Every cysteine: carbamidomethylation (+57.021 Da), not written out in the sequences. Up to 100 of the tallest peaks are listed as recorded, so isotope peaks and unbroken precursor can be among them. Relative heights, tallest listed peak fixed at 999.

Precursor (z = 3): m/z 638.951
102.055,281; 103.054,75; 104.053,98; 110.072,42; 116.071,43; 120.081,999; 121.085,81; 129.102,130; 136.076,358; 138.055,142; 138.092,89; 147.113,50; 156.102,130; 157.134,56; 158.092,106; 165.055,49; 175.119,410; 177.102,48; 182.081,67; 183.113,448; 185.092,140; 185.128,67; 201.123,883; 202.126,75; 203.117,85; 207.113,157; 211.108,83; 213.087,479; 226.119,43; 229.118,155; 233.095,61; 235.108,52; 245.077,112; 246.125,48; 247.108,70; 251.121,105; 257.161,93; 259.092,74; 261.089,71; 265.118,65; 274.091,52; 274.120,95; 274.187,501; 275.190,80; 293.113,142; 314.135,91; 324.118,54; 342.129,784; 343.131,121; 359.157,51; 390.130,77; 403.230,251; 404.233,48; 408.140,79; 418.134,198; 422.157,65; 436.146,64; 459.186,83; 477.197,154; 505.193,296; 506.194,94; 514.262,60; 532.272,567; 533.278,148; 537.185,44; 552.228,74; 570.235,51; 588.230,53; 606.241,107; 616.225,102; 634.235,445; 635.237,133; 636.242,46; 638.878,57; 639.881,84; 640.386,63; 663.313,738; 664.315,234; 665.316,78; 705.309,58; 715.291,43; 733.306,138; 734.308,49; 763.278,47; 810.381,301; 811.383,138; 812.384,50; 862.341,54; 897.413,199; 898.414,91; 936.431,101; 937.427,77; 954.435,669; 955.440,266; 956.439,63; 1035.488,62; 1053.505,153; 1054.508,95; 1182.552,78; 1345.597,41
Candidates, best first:
1. EVPDEYEVGSFMEEVR 99%
Formula: C83H123N19O31S; Cleavages seen: 12 of 15; Protein: Dickkopf-related protein 3 (DKK3, Q9UBP4); Order not fixed by the main ion series: E1-V2, P3-E5
What each peak is:
102.055: a1+
104.053: immonium M
120.081: immonium F
121.085: immonium F 13C
136.076: immonium Y
158.092: y1-NH3+
175.119: y1+
185.092: int PD-CO
201.123: a2+
202.126: a2+ 13C
207.113: int SF-CO
211.108: b2-H2O+
213.087: int PD
229.118: b2+
233.095: int ME-CO
235.108: int SF
245.077: int DE
257.161: y2-NH3+
259.092: int EE
261.089: int ME
265.118: int EY-CO
274.187: y2+
275.190: y2+ 13C
293.113: int EY
324.118: int PDE-H2O
342.129: int PDE
343.131: int PDE 13C
390.130: int MEE
403.230: y3+
404.233: y3+ 13C
408.140: int DEY
422.157: int EYE
505.193: int PDEY
506.194: int PDEY 13C
514.262: y4-H2O+
532.272: y4+
533.278: y4+ 13C
537.185: int DEYE
552.228: b5-H2O+
570.235: b5+
634.235: int PDEYE
635.237: int PDEYE 13C
636.242: int PDEYE 13C2
663.313: y5+
664.315: y5+ 13C
665.316: y5+ 13C2
705.309: a6+
715.291: b6-H2O+
733.306: b6+
734.308: b6+ 13C
810.381: y6+
811.383: y6+ 13C
812.384: y6+ 13C2
862.341: b7+
897.413: y7+
898.414: y7+ 13C
936.431: y8-H2O+
937.427: y8-H2O+ 13C
954.435: y8+
955.440: y8+ 13C
956.439: y8+ 13C2
1035.488: y9-H2O+
1053.505: y9+
1054.508: y9+ 13C
1182.552: y10+

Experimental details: Origin (species): Homo sapiens. Recorded for this sample: strain: normal human dermal fibroblasts (primary); material: cell culture supernatant (secreted proteins); treatment: untreated control; method: label-free DDA, Q Exactive. Protease used: trypsin. MS/MS fragmentation: HCD.